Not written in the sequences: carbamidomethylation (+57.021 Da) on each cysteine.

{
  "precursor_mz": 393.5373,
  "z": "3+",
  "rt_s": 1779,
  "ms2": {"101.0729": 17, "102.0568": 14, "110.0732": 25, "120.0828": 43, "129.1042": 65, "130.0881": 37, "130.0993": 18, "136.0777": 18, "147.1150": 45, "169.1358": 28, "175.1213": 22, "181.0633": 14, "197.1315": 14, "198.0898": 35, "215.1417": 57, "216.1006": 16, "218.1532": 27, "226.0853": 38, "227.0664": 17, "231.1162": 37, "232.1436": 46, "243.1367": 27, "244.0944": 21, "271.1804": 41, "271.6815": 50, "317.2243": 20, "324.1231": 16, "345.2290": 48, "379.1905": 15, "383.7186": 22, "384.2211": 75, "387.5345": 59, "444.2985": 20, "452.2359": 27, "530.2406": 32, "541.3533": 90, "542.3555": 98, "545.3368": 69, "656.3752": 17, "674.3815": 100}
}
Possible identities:
* QFDRLDQEK	good
PTMs: none
Theoretical neutral mass: 1177.5728 Da
Precursor mass error: +14.7 ppm
Explained intensity: 19%
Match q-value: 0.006
Neutral mass: 1177.590 Da
Peaks accounted for:
387.5345  prec-H2O(3+)
147.1150  y1
120.0828  imm F
130.0881  y1-NH3
530.2406  b4-NH3
452.2359  y7(2+)
101.0729  a1
379.1905  b6-H2O(2+)

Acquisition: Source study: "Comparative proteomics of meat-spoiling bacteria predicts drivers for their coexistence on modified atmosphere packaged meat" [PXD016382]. Recorded for this sample: material: bacterial cells; medium: meat simulation medium; time: exponential growth phase. Protease used: trypsin. Fragmentation: HCD; instrument: Q Exactive HF-X.